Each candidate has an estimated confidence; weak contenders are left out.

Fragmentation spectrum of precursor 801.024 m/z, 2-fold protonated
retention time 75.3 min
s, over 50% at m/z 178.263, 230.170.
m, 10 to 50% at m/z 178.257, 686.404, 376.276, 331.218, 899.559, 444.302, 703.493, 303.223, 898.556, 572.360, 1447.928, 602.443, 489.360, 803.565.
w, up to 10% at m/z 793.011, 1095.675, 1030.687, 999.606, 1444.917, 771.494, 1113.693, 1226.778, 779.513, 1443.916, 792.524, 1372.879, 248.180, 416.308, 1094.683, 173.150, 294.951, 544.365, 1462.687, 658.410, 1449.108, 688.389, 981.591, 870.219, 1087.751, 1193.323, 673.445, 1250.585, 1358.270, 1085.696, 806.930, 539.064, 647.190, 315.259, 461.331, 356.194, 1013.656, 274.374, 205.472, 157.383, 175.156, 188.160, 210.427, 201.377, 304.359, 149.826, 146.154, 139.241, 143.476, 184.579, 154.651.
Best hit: (+229.16)-TLQNIVTLLK(+229.16)
Conf.: 99%
Lower-ranked matches: nothing close
Modifications: a TMT 6/10/11-plex tag on the N-terminus and a TMT 6/10/11-plex tag on K10
Elemental formula: C68[13C]8H135N15[15N]2O19
Explained intensity: 41%
Bond coverage: 8 of 9
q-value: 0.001
Peak identities:
230.170,whole tag
303.223,a1
331.218,b1
356.194,LQN internal
376.276,y1
416.308,a2
444.302,b2
489.360,y2
544.365,a3
572.360,b3
602.443,y3
658.410,a4
686.404,b4
703.493,y4
898.556,b6
981.591,b7-H2O
999.606,b7
1094.683,b8-H2O

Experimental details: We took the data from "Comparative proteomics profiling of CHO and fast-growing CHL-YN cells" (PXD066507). The sample comes from Cricetulus griseus. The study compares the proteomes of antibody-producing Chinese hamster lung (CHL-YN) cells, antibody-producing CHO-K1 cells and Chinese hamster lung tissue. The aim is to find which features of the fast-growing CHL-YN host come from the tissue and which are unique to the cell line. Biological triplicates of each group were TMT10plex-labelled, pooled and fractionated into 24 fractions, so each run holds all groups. Experimental condition: tmt channels: CHO-K1-IgG cells, CHL-YN-IgG cells, lung tissue (triplicates); fraction: 23. Digestion enzyme: trypsin. Mass spectrometer: Orbitrap Fusion Lumos. Fragmentation method: HCD.